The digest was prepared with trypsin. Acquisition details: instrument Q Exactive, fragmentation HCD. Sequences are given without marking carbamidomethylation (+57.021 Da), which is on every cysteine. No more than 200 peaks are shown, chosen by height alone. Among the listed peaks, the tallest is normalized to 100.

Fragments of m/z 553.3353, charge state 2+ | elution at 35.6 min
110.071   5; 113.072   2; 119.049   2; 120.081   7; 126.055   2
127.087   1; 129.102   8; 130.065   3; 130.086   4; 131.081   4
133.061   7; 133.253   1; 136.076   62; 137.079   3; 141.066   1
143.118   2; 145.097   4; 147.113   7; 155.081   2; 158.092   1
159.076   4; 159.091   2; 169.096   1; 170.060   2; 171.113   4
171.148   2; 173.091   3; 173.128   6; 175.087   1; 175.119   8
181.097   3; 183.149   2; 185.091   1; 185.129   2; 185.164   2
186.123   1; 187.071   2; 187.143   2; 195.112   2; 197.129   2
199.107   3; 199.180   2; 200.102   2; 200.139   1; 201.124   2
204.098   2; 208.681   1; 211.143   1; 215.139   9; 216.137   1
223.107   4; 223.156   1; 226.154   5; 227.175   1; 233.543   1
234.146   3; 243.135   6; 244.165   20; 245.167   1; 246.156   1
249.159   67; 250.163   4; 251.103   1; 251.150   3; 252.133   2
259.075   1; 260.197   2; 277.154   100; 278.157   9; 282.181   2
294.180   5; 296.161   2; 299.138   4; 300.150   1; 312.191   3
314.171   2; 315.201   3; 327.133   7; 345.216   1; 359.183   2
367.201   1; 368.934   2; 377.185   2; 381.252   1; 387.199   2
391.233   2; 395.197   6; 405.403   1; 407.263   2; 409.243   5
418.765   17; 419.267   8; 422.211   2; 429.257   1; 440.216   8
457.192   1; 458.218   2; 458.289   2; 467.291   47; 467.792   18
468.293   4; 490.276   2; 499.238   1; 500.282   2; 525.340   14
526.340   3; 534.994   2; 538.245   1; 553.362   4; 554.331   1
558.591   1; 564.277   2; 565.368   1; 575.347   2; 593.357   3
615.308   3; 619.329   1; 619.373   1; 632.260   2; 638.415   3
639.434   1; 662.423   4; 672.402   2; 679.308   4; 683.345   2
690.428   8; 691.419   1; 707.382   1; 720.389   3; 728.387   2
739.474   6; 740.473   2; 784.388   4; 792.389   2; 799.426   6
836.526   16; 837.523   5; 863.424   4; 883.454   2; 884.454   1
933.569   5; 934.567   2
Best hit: ATPPTIPLAPK - almost certain, 99%
Modified residues: none
Formula: C52H88N12O14
Theoretical neutral mass: 1104.6543 Da
Error: +1.6 ppm
Bonds covered: 8 of 10
Observed mass: 1104.656 Da
Termini: one end was not made by the enzyme
Residues the ladder does not order: A1-T2, P7-L8
Assignments: 147.113 [y1]; 244.165 [y2]; 315.201 [y3]; 525.340 [y5]; 638.415 [y6]; 739.474 [y7]; 836.526 [y8]; 418.765 [y8^2]; 933.569 [y9]; 467.291 [y9^2]; 173.091 [b2]; 367.201 [b4]; 129.102 [y1-H2O]; 130.086 [y1-NH3]; 226.154 [y2-H2O]; 458.289 [y9-H2O^2]; 155.081 [b2-H2O]; 252.133 [b3-H2O]; 145.097 [a2]; 282.181 [int(PLA)]; 294.180 [int(PTI-H2O)]; 296.161 [int(TPP)]; 312.191 [int(PTI)]; 409.243 [int(PPTI)]; 245.167 [y2+i]; 419.267 [y8^2+i]; 467.792 [y9^2+i]; 468.293 [y9^2+2i]; 526.340 [y5+i]; 740.473 [y7+i]; 837.523 [y8+i]; 934.567 [y9+i]